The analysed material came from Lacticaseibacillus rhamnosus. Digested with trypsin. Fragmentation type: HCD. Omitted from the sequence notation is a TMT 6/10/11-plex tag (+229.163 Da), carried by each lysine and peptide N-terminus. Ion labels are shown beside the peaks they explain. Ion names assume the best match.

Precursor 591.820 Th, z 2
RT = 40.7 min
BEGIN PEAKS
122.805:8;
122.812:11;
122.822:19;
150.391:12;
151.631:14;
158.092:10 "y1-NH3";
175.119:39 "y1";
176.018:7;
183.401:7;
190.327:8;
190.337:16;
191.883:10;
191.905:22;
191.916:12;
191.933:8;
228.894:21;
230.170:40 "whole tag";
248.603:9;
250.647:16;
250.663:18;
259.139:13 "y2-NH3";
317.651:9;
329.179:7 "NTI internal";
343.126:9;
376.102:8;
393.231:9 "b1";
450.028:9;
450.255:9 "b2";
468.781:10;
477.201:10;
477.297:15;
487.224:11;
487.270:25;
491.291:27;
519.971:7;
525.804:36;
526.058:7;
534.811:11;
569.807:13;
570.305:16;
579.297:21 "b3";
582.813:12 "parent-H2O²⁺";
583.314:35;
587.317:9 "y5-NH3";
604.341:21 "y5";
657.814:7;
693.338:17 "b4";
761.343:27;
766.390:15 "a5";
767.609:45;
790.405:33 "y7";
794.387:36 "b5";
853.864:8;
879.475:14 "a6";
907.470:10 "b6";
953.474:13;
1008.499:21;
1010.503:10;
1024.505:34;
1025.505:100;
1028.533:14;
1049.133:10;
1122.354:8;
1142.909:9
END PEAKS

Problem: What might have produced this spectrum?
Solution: {"YGENTITR": "high, 99%"}

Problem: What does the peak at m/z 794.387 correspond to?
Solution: m/z 794.387 represents b5, namely the first 5 residues (YGENT), charge 1+.

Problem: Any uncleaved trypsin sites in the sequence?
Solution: None present.

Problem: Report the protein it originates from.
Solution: Haloacid dehalogenase (BWR10_04610, A0AAX0K5W6), residues 42 to 49; the same sequence is also encoded elsewhere (other genes: 4).

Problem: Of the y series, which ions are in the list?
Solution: y1, y5 and y7.